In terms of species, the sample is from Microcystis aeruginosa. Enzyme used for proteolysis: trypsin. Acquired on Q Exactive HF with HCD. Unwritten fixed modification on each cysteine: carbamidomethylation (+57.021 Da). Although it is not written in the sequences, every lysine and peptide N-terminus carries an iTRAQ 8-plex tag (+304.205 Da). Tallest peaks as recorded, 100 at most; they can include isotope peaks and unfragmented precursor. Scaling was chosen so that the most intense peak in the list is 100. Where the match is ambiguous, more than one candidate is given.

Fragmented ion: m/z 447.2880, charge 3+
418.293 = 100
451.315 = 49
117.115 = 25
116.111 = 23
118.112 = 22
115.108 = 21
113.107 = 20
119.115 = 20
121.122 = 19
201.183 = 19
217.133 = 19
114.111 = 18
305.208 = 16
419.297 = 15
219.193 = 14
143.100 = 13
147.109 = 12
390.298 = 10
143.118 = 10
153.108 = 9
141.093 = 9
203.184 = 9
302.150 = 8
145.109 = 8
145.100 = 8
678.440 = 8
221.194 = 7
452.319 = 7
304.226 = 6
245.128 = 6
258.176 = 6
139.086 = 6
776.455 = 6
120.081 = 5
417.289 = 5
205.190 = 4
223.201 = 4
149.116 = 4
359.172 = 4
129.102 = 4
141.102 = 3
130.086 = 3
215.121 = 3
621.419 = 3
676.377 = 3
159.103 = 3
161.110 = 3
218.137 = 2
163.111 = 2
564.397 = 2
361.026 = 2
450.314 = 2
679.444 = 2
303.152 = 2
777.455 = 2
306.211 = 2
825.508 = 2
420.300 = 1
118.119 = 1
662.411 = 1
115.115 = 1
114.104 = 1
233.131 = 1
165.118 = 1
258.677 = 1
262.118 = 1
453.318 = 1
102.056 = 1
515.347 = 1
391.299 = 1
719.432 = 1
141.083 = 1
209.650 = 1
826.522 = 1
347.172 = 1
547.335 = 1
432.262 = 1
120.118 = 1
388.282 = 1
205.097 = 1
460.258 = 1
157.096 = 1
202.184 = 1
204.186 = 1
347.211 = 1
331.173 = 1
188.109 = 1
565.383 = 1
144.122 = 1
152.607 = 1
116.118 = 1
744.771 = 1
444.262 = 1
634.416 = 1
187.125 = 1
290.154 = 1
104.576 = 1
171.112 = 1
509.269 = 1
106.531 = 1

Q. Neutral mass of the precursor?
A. 1338.842 Da, which is the difference m/z − 1.00728 multiplied by 3.

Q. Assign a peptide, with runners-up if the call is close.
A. LPFGGIK, very strong

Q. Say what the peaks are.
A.
tag reporter: 113.107
tag reporter: 114.104
tag reporter: 114.111
tag reporter: 115.108
tag reporter: 115.115
tag reporter: 116.111
tag reporter: 116.118
tag reporter: 117.115
tag reporter: 118.112
tag reporter: 118.119
tag reporter: 119.115
tag reporter: 120.118
tag reporter: 121.122
int. GI-CO: 143.118
int. GI-CO iso1: 144.122
int. GI: 171.112
int. FG: 205.097
int. PF-CO: 217.133
int. PF-CO iso1: 218.137
int. PF: 245.128
int. FGG: 262.118
int. PFG: 302.150
int. PFG iso1: 303.152
whole tag: 305.208
whole tag iso1: 306.211
a1: 390.298
a1 iso1: 391.299
b1: 418.293
b1 iso1: 419.297
b1 iso2: 420.300
y1: 451.315
y1 iso1: 452.319
y1 iso2: 453.318
b2: 515.347
y2: 564.397
y3: 621.419
a3: 634.416
b3: 662.411
y4: 678.440
y4 iso1: 679.444
b4: 719.432
b5: 776.455
b5 iso1: 777.455
y5: 825.508

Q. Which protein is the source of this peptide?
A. Succinate-semialdehyde dehydrogenase [NAD(P)+] (MAE_25340, B0JI58), residues 423 to 429.

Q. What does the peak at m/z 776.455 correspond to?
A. Assignment for m/z 776.455: b5, i.e. the first 5 residues (LPFGG), charge 1+.